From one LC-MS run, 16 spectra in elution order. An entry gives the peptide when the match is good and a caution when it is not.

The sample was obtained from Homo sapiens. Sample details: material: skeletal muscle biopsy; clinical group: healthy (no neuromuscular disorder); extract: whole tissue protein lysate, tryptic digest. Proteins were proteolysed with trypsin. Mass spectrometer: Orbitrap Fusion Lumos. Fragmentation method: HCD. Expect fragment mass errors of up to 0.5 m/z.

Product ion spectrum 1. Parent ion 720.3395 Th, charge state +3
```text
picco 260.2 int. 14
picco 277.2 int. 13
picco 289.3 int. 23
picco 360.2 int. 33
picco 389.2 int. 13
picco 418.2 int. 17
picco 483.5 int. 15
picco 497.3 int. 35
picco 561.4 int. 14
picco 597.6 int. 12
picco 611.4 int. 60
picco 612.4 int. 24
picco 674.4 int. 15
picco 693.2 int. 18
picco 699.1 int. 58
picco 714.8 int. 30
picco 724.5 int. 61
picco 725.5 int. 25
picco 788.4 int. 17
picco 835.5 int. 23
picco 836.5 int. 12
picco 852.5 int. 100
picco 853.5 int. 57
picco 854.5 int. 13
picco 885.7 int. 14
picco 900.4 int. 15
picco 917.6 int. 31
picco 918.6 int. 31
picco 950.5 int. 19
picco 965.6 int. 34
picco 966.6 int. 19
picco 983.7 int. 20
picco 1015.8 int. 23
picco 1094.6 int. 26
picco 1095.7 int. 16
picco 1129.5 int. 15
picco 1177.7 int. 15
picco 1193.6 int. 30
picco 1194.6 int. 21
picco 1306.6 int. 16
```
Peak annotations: 289.3 (y2), 360.2 (y3), 497.3 (y4), 611.4 (y5), 724.5 (y6), 852.5 (y7), 965.6 (y8), 483.5 (y8^2), 1094.6 (y9), 885.7 (y15^2), 1015.8 (y17^2), 260.2 (b2), 389.2 (b3), 561.4 (b5), 674.4 (b6), 788.4 (b7), 917.6 (b8), 1193.6 (b10), 597.6 (b10^2), 1306.6 (b11), 835.5 (y7-NH3), 983.7 (b17-H2O^2), 612.4 (y5 13C), 725.5 (y6 13C), 836.5 (y7-NH3 13C), 853.5 (y7 13C), 966.6 (y8 13C), 1095.7 (y9 13C), 1194.6 (b10 13C)
Potential peptides: {"KMEGDLNEM[Oxidation]EIQLNHANR isolated at M+1": 0.50, "KMEGDLNEM[Oxidation]EIQ[Deamidated]LNHANR": 0.20, "KMEGDLN[Deamidated]EM[Oxidation]EIQLNHANR": 0.10, "KMEGDLNEM[Oxidation]EIQLN[Deamidated]HANR": 0.05}

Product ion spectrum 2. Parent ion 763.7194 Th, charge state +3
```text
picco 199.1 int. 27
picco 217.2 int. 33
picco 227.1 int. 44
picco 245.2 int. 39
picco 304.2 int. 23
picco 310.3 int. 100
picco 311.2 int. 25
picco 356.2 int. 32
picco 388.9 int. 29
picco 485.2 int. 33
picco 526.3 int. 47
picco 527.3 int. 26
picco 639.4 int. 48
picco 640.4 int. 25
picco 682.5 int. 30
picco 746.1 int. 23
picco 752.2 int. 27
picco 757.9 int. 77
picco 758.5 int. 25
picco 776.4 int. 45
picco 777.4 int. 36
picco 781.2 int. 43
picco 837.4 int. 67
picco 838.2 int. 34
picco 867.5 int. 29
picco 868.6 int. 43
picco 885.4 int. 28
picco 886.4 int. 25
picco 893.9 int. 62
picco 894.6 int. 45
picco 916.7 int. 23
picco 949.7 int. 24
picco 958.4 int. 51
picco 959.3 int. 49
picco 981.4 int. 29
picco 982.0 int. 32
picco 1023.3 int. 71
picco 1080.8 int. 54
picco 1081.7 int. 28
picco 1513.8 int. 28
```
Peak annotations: 310.3 (y2), 526.3 (y4), 639.4 (y5), 776.4 (y6), 388.9 (y6^2), 781.2 (y13^2), 837.4 (y14^2), 893.9 (y15^2), 958.4 (y16^2), 1023.3 (y17^2), 682.5 (y17^3), 1080.8 (y18^2), 245.2 (b2), 885.4 (b7), 1513.8 (b13), 758.5 (y6-H2O), 949.7 (y16-H2O^2), 227.1 (b2-H2O), 356.2 (b3-H2O), 485.2 (b4-H2O), 867.5 (b7-H2O), 217.2 (a2), 640.4 (y5 13C)
Potential peptides: {"EDEELLRPVTTTQ[Deamidated]HLSEYK": 0.50, "EDEELLRPVTTTQHLSEYK isolated at M+1": 0.30}
Either deamidation, or the instrument picked a heavier isotope.

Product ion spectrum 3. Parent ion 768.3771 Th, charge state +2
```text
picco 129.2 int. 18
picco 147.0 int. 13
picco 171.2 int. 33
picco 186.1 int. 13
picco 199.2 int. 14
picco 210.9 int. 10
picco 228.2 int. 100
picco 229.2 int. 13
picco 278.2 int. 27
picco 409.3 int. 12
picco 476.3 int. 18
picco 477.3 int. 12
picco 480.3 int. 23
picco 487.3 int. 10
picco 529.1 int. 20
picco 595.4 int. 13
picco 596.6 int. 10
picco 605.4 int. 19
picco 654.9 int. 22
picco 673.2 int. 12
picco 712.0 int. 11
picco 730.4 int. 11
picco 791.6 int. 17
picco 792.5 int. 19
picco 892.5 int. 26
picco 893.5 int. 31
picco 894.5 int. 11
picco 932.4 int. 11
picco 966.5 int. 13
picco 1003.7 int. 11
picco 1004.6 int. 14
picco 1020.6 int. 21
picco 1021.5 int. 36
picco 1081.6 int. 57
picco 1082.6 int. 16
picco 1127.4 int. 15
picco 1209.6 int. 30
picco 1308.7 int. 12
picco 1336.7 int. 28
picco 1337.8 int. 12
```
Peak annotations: 147.0 (y1), 278.2 (y2), 409.3 (y3), 480.3 (y4), 595.4 (y5), 966.5 (y8), 1081.6 (y9), 1209.6 (y10), 605.4 (y10^2), 1308.7 (y11), 654.9 (y11^2), 712.0 (y12^2), 228.2 (b2), 529.1 (b9^2), 1127.4 (b10), 129.2 (y1-H2O), 1082.6 (y9 13C)
Potential peptides: {"LNVKN[Deamidated]EELDAMMK": 0.98}

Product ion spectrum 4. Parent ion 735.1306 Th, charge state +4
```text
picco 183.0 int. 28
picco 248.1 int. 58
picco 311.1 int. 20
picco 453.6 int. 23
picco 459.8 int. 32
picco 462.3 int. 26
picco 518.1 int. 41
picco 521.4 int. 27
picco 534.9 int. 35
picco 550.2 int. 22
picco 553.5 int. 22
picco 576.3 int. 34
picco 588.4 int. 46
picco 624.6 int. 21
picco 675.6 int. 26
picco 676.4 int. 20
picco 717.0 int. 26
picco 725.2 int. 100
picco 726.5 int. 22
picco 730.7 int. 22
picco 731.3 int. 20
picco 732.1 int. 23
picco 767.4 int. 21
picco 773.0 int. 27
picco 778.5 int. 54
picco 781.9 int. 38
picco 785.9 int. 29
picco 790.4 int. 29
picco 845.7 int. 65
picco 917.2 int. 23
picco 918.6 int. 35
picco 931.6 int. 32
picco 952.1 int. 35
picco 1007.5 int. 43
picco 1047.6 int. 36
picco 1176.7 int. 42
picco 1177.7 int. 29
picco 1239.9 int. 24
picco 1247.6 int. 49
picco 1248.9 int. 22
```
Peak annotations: 248.1 (y2), 462.3 (y4), 576.3 (y5), 675.6 (y6), 918.6 (y8), 459.8 (y8^2), 1047.6 (y9), 1176.7 (y10), 1247.6 (y11), 624.6 (y11^2), 952.1 (y17^2), 778.5 (b7), 518.1 (b9^2), 725.2 (b13^2), 521.4 (b14^3), 845.7 (b15^2), 1239.9 (y22-H2O^2), 183.0 (b2-NH3), 553.5 (b10^2 or b5-NH3), 730.7 (precursor-H2O^4), 1177.7 (y10 13C)
Potential peptides: {"KALQEAHQQALDDLQAEEDKVNTLTK isolated at M+1": 0.80, "KALQEAHQQ[Deamidated]ALDDLQAEEDKVNTLTK": 0.05}
Either deamidation, or the instrument picked a heavier isotope.

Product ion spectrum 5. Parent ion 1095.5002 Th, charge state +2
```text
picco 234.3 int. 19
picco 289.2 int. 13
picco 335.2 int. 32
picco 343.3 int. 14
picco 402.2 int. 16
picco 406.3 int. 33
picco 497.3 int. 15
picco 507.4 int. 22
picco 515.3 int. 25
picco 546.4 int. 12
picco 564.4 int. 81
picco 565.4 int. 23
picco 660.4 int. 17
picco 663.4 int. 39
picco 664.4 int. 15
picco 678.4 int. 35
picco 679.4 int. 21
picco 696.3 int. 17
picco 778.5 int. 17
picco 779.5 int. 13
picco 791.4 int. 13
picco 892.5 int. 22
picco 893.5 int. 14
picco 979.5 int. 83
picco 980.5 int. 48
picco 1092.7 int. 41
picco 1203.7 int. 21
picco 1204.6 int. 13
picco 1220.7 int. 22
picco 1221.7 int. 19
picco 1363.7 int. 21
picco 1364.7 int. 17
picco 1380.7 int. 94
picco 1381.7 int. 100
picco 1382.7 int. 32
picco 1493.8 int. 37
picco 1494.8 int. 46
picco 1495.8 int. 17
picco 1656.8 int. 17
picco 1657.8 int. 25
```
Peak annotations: 234.3 (y2), 335.2 (y3), 406.3 (y4), 507.4 (y5), 564.4 (y6), 663.4 (y7), 778.5 (y8), 893.5 (y9), 980.5 (y10), 1221.7 (y12), 1381.7 (y13), 1494.8 (y14), 1657.8 (y15), 696.3 (b7), 546.4 (y6-H2O), 1203.7 (y12-H2O), 1363.7 (y13-H2O), 515.3 (b6-H2O), 678.4 (b7-H2O), 791.4 (b8-H2O), 565.4 (y6 13C), 664.4 (y7 13C), 1382.7 (y13 13C), 1495.8 (y14 13C)
Potential peptides: {"ATDSGTYIC[Carbamidomethyl]QLSN[Deamidated]DVGTATSK": 0.40, "ATDSGTYIC[Carbamidomethyl]Q[Deamidated]LSNDVGTATSK": 0.30, "ATDSGTYIC[Carbamidomethyl]QLSNDVGTATSK isolated at M+1": 0.25}

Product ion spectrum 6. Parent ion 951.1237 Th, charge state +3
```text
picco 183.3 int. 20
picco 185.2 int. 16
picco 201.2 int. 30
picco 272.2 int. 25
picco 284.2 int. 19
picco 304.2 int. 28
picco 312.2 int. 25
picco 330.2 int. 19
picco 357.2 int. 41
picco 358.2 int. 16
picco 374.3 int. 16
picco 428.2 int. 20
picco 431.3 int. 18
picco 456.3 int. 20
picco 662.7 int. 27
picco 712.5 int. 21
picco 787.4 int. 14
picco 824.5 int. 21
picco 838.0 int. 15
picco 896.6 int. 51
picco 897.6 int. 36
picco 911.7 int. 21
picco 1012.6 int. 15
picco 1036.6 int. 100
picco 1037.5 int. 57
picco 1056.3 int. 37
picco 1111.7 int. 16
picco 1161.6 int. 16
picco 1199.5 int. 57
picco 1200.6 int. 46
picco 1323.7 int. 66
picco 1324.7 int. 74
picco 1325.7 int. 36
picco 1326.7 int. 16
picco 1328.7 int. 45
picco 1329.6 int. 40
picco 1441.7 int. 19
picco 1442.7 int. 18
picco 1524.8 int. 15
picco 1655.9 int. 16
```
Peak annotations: 284.2 (y2), 431.3 (y3), 712.5 (y6), 896.6 (y8), 1324.7 (y12), 1524.8 (y14), 1655.9 (y15), 1056.3 (y19^2), 201.2 (b2), 272.2 (b3), 897.6 (y8 13C), 1325.7 (y12 13C)
Potential peptides: {"EAALNNQPMQVMAEPSN[Deamidated]EPSPALFHK": 0.65, "EAALNNQPMQVMAEPSNEPSPALFHK isolated at M+1": 0.15}

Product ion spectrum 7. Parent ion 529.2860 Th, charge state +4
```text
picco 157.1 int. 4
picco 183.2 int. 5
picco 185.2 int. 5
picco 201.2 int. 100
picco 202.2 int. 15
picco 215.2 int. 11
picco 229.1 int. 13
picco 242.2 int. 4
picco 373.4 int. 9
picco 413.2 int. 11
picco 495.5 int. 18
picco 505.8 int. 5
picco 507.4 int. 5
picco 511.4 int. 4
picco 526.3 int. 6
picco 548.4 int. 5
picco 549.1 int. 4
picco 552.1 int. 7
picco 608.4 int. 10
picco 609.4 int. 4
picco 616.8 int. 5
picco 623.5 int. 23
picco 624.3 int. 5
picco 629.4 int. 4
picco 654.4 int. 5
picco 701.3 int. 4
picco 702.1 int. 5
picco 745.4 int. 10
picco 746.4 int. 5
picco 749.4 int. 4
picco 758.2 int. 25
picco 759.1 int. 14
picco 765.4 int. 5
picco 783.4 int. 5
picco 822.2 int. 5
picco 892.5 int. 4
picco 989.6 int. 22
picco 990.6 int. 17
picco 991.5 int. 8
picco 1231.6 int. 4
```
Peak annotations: 507.4 (y4), 608.4 (y5), 745.4 (y6), 373.4 (y6^2), 892.5 (y7), 989.6 (y8), 495.5 (y8^2), 552.1 (y9^2), 1231.6 (y10), 758.2 (y13^2), 822.2 (y14^2), 548.4 (y14^3), 229.1 (b2), 783.4 (b7), 765.4 (b7-H2O), 201.2 (a2), 609.4 (y5 13C), 746.4 (y6 13C), 990.6 (y8 13C)
Potential peptides: {"DIEIKPSVELPFHTFNVK isolated at M+1": 0.20, "DIEIKPSVELPFHTFN[Deamidated]VK": 0.20}
Either deamidation, or the instrument picked a heavier isotope.

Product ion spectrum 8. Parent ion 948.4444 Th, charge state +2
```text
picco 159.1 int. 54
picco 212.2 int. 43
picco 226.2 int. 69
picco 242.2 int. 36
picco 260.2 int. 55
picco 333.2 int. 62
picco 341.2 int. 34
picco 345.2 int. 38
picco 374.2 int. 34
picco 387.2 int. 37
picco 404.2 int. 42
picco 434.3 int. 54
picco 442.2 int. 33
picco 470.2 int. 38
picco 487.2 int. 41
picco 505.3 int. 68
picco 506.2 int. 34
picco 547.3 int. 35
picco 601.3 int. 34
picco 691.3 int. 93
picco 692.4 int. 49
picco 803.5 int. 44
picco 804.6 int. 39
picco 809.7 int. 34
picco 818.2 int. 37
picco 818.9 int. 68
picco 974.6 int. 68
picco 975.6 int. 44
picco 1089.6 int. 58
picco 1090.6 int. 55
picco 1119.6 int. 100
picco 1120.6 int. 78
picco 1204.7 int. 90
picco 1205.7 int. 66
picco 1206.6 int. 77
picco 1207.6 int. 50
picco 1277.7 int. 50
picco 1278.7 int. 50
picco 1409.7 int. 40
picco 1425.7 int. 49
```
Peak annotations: 260.2 (y2), 1120.6 (y10), 1207.6 (y11), 1278.7 (y12), 1409.7 (y13), 226.2 (b3), 487.2 (b5), 1089.6 (b11), 242.2 (y2-H2O), 601.3 (b6-NH3), 345.2 (a4), 470.2 (b5-NH3 or y4-H2O)
Potential peptides: {"GPAFNMASPESDFGIN[Deamidated]LK": 0.40, "GPAFN[Deamidated]MASPESDFGINLK": 0.25}
The peaks do not settle the modification site.

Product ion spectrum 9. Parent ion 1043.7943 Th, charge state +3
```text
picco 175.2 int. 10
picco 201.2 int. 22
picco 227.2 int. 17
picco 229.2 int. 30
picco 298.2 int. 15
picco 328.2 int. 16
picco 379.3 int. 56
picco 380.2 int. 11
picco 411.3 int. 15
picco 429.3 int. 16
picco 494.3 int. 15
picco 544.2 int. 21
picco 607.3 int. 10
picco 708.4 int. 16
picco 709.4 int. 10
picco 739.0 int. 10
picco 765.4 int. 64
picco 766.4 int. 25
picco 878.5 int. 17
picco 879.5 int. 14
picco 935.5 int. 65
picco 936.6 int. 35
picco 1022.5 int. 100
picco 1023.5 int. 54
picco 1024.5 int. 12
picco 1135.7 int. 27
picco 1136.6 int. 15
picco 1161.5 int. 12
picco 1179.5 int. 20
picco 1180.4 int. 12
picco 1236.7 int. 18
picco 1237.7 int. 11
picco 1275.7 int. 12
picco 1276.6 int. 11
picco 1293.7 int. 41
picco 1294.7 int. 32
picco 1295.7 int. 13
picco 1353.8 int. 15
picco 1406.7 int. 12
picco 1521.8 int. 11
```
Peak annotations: 175.2 (y1), 379.3 (y3), 494.3 (y4), 607.3 (y5), 708.4 (y6), 765.4 (y7), 878.5 (y8), 935.5 (y9), 1022.5 (y10), 1135.7 (y11), 1236.7 (y12), 1293.7 (y13), 1406.7 (y14), 1521.8 (y15), 229.2 (b2), 328.2 (b3), 429.3 (b4), 1179.5 (b11), 739.0 (b14^2), 1275.7 (y13-H2O), 411.3 (b4-H2O), 1161.5 (b11-H2O), 201.2 (a2), 380.2 (y3 13C), 766.4 (y7 13C), 936.6 (y9 13C), 1023.5 (y10 13C), 1136.6 (y11 13C), 1180.4 (b11 13C), 1237.7 (y12 13C), 1294.7 (y13 13C)
Potential peptides: {"EVVTSEDGSDC[Carbamidomethyl]PEAMDLGTLSGIGTLDGFR isolated at M+1": 0.35}

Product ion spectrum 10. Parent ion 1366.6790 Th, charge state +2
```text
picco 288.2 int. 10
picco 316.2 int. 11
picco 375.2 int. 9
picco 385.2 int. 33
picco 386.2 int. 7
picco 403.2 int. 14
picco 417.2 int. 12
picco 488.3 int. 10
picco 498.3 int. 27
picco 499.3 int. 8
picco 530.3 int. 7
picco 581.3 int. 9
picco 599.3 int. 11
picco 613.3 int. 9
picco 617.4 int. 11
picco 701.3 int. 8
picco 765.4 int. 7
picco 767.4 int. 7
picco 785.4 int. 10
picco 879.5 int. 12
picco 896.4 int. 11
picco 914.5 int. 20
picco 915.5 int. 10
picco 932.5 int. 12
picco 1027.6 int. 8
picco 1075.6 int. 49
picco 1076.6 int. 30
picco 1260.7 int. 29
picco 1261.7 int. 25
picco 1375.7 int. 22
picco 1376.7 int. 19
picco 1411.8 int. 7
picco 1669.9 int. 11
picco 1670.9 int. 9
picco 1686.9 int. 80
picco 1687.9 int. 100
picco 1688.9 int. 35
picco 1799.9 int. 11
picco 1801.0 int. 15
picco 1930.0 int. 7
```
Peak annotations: none made
Potential peptides: none found

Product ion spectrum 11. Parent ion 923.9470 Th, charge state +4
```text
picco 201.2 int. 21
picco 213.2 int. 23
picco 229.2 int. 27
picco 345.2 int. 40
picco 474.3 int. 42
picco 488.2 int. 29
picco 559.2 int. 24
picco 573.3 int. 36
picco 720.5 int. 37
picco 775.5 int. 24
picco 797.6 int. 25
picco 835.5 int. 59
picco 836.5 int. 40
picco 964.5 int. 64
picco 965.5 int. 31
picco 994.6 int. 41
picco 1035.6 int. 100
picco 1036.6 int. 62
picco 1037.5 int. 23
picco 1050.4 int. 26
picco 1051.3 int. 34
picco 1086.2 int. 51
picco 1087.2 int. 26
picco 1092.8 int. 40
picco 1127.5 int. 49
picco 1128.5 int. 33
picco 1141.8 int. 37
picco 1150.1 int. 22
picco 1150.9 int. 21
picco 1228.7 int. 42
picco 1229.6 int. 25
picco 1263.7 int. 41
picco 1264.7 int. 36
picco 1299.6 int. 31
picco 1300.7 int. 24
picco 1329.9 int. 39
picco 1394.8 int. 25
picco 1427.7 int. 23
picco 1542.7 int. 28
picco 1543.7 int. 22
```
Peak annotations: 345.2 (y3), 474.3 (y4), 573.3 (y5), 720.5 (y6), 835.5 (y7), 964.5 (y8), 1127.5 (y9), 1228.7 (y10), 1299.6 (y11), 1427.7 (y12), 1542.7 (y13), 1050.4 (y18^2), 1086.2 (y19^2), 1150.1 (y20^2), 1329.9 (y23^2), 775.5 (b6), 1035.6 (b8), 1263.7 (b10), 1394.8 (b11), 797.6 (b13^2), 836.5 (y7 13C), 965.5 (y8 13C), 1036.6 (b8 13C), 1128.5 (y9 13C), 1229.6 (y10 13C), 1264.7 (b10 13C), 1300.7 (y11 13C), 1543.7 (y13 13C)
Potential peptides: {"KIEFEQFLPMMQAISN[Deamidated]NKDQATYEDFVEGLR": 0.35, "KIEFEQFLPMMQAISNN[Deamidated]KDQATYEDFVEGLR": 0.30, "KIEFEQFLPMMQAISNNKDQ[Deamidated]ATYEDFVEGLR": 0.25}
The peaks do not settle the modification site.

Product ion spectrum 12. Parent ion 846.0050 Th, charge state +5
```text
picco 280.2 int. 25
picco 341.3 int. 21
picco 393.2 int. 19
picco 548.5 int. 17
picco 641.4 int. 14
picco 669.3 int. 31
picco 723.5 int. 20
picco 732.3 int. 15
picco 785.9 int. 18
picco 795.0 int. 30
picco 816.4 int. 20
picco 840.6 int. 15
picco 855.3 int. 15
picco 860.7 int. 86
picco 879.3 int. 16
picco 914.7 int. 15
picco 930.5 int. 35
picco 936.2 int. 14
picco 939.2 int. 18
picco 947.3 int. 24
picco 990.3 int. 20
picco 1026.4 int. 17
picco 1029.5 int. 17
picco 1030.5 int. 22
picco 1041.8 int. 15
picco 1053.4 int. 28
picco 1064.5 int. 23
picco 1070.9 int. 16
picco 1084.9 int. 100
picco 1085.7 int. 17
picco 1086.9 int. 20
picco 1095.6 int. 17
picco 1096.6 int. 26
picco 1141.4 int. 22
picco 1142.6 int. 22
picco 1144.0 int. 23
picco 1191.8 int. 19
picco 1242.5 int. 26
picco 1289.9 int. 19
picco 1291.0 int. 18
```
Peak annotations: 669.3 (y5), 816.4 (y6), 930.5 (y7), 1029.5 (y8), 1142.6 (y9), 914.7 (y15^2), 1084.9 (y18^2), 723.5 (y18^3), 1141.4 (y19^2), 1191.8 (y20^2), 795.0 (y20^3), 1289.9 (y22^2), 732.3 (b6), 1095.6 (b9), 1242.5 (b10)
Potential peptides: {"LNEIDFYEAFM[Oxidation]EEPVTIPDKPNSEEEIVNFVEEHR isolated at M+1": 0.50, "LNEIDFYEAFM[Oxidation]EEPVTIPDKPN[Deamidated]SEEEIVNFVEEHR": 0.15, "LNEIDFYEAFMEEP[Oxidation]VTIPDKPNSEEEIVNFVEEHR isolated at M+1": 0.10, "LNEIDFYEAFM[Oxidation]EEPVTIPDKPNSEEEIVN[Deamidated]FVEEHR": 0.05}

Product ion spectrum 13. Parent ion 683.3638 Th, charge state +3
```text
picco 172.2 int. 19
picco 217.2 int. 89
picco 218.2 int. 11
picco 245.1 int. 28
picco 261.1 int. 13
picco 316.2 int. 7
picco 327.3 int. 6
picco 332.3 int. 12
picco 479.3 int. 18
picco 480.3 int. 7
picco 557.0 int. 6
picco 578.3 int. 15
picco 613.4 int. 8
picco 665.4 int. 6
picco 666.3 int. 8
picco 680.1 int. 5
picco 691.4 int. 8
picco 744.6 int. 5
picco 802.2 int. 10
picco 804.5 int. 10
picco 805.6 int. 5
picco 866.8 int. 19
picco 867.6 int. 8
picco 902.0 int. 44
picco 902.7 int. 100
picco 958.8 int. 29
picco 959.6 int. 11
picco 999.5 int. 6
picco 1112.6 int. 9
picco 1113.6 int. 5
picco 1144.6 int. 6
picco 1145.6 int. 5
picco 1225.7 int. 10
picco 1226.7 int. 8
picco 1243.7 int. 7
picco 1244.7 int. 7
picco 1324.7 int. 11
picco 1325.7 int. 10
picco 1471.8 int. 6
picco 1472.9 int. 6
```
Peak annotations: none made
Potential peptides: unknown

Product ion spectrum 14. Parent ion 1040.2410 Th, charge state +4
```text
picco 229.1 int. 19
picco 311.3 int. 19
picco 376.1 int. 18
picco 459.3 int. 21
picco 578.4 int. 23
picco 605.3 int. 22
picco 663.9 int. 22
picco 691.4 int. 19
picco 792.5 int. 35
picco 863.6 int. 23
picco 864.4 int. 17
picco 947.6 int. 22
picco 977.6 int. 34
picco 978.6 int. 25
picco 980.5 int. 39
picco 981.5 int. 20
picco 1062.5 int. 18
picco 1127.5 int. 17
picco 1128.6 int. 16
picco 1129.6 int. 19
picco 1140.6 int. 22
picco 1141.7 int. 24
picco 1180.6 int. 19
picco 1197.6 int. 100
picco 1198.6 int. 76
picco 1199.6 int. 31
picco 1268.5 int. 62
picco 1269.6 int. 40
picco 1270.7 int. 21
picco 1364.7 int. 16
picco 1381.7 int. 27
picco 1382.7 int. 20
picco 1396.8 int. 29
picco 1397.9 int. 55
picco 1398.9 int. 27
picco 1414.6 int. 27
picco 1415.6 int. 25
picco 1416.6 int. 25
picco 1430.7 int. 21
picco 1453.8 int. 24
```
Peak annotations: 578.4 (y5), 691.4 (y6), 792.5 (y7), 863.6 (y8), 977.6 (y9), 1140.6 (y10), 1197.6 (y11), 1268.5 (y12), 1381.7 (y13), 311.3 (b3), 980.5 (b8), 1127.5 (b9), 1414.6 (b12), 1180.6 (y11-NH3), 1364.7 (y13-NH3), 978.6 (y9 13C), 981.5 (b8 13C), 1198.6 (y11 13C), 1269.6 (y12 13C), 1382.7 (y13 13C), 1415.6 (b12 13C)
Potential peptides: {"NPVYEDFDFSEAPMFTQPLVNTYAIAGYNATLNCSVR": 0.90}

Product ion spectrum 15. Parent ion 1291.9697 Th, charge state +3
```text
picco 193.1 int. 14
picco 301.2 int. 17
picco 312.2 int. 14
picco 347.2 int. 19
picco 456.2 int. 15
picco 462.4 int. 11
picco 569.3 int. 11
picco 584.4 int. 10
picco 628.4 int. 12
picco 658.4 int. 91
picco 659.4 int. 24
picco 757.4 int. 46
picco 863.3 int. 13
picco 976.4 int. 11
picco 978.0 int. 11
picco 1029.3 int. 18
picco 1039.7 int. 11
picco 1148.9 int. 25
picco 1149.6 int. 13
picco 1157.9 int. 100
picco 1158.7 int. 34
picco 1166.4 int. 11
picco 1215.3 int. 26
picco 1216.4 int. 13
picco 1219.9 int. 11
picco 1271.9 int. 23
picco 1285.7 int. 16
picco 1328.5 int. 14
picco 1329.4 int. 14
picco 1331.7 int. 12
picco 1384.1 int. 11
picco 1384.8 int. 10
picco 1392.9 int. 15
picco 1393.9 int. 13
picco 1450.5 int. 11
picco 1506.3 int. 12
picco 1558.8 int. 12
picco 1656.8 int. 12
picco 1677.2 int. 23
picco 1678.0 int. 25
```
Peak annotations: 347.2 (y3), 462.4 (y4), 658.4 (y6), 757.4 (y7), 1285.7 (y11), 1157.9 (y20^2), 1215.3 (y21^2), 1271.9 (y22^2), 1328.5 (y23^2), 1392.9 (y24^2), 1677.2 (y30^2), 863.3 (b9), 976.4 (b10), 1331.7 (b13), 1558.8 (b28^2), 193.1 (a2), 1656.8 (b16 or b30^2), 659.4 (y6 13C)
Potential peptides: {"GYQGDPSSALLELLDPEQNANFLDHYLDVPVDLSK isolated at M+1": 0.25, "GYQGDPSSALLELLDPEQN[Deamidated]ANFLDHYLDVPVDLSK": 0.20, "GYQGDPSSALLELLDPEQNAN[Deamidated]FLDHYLDVPVDLSK": 0.20, "GYQGDPSSALLELLDPEQ[Deamidated]NANFLDHYLDVPVDLSK": 0.15}

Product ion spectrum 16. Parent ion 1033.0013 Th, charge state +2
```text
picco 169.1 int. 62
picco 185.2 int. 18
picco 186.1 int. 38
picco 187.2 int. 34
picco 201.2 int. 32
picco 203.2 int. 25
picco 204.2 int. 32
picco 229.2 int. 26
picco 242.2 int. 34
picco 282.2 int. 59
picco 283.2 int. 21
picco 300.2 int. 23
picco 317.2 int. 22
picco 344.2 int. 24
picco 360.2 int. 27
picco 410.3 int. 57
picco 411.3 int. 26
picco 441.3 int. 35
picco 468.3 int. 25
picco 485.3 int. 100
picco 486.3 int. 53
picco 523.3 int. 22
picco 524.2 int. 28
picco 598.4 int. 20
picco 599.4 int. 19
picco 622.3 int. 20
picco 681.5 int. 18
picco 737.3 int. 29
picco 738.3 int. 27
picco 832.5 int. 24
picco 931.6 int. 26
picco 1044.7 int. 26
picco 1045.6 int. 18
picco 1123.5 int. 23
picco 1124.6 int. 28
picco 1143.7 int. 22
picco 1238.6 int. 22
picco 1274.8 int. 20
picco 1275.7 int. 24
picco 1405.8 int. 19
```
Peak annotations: 441.3 (y3), 832.5 (y6), 931.6 (y7), 1044.7 (y8), 1143.7 (y9), 1274.8 (y10), 1405.8 (y11), 229.2 (b2), 344.2 (b3), 201.2 (a2), 1045.6 (y8 13C)
Potential peptides: {"DLDSQTMMVLVN[Deamidated]YIFFK": 0.95}